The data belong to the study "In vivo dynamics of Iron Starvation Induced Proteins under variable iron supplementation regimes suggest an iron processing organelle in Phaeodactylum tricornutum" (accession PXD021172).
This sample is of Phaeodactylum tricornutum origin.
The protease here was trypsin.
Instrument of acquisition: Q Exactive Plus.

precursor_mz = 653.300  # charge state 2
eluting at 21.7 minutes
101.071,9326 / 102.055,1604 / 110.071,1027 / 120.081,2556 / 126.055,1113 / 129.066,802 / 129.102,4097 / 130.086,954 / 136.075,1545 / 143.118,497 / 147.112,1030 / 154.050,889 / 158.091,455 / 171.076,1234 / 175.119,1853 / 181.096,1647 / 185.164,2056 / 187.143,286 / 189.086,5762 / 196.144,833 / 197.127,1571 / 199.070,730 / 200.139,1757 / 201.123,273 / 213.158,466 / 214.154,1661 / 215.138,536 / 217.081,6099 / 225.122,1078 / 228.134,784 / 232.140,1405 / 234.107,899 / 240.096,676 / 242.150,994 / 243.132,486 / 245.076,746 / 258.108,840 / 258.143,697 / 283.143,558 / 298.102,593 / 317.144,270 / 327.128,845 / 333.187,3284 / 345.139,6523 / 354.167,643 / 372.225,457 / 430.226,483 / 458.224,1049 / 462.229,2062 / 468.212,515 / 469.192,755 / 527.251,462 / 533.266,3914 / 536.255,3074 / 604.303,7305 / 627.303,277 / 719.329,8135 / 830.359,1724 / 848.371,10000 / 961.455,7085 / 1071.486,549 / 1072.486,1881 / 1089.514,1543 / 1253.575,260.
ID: SEQLEDAAETGR
Est. probability: 99%
Theoretical neutral mass: 1304.5844 Da | Matched intensity: 74% | Bonds covered: 10 of 11 | Protein match: Divinyl chlorophyllide a 8-vinyl-reductase, chloroplastic (PHATRDRAFT_30690, B7GC47) | Taxon: Phaeodactylum tricornutum | Observed mass: 1304.585 Da | Order taken from the database: S1-E2
Annotation: 101.07: immonium Q; 102.06: immonium E; 158.09: y1-NH3; 175.12: y1; 189.09: a2; 199.07: b2-H2O; 214.15: internal QL-CO; 215.14: internal LE-CO; 217.08: b2; 225.12: internal LE-H2O; 232.14: y2; 240.10: internal EQ-H2O; 242.15: internal QL; 243.13: internal LE; 245.08: internal ED; 258.11: internal EQ; 317.14: a3; 327.13: b3-H2O; 333.19: y3; 345.14: b3; 430.23: a4; 458.22: b4; 462.23: y4; 533.27: y5; 536.26: y10-H2O^2; 604.30: y6; 719.33: y7; 830.36: y8-H2O; 848.37: y8; 961.46: y9; 1072.49: y10-NH3; 1089.51: y10